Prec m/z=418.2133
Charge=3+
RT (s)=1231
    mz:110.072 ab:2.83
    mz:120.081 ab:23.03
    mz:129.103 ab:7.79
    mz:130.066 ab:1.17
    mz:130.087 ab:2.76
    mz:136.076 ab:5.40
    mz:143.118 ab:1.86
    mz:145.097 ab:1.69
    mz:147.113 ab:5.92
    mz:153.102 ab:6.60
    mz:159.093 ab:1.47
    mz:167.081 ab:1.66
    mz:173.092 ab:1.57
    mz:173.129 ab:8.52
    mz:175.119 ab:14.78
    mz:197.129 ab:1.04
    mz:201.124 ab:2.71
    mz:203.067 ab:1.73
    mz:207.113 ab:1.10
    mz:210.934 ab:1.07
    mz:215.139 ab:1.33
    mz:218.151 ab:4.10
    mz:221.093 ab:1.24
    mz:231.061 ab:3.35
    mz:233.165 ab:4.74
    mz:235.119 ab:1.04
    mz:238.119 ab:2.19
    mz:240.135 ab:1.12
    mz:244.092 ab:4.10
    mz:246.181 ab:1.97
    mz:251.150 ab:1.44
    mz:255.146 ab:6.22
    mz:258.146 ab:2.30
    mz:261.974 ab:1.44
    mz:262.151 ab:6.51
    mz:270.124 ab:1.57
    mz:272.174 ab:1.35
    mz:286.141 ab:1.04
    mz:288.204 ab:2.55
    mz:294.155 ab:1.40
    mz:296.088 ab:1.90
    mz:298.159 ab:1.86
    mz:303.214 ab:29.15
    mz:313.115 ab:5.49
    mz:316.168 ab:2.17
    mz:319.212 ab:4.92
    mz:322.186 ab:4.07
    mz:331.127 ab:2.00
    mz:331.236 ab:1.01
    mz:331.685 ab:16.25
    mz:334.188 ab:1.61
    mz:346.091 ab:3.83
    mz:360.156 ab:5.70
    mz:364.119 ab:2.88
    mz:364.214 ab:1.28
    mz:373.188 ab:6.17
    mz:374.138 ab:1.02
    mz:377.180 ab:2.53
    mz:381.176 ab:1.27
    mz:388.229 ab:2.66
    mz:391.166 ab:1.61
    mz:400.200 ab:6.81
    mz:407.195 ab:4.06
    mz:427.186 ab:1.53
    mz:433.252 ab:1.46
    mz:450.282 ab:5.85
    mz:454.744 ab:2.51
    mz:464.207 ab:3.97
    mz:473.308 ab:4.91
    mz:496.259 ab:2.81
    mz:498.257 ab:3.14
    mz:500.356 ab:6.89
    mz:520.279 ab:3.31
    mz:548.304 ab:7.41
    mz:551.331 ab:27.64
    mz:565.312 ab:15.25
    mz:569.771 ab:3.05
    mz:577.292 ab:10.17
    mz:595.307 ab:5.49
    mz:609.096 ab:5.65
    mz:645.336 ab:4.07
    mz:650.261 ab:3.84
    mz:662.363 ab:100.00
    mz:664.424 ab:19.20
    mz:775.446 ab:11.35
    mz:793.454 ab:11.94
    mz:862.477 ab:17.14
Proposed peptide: FNESLPFDKR (very high, 98%)
Modifications: none; Elemental formula: C57H85N15O17; Monoisotopic mass: 1251.6248 Da; Precursor error: -5.4 ppm; Intensity explained: 50%; Stretches of unproven order: F1-E3, F7-D8
Assignments:
120.081 Imm-F
173.129 int(SL-CO)
175.119 y1
201.124 int(SL)
244.092 int(NE)
303.214 y2
313.115 int(NES-H2O)
331.127 int(NES)
331.685 y5++
360.156 int(PFD)
374.138 b3-NH3
388.229 y6++
391.166 b3
565.312 y4
645.336 y5-NH3
662.363 y5
775.446 y6
862.477 y7

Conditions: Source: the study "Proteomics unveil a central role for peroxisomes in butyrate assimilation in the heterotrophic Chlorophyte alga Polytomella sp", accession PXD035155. The sample was taken from Polytomella sp. SAG 198.80. The proteins were cleaved with trypsin. The data come from Q Exactive HF.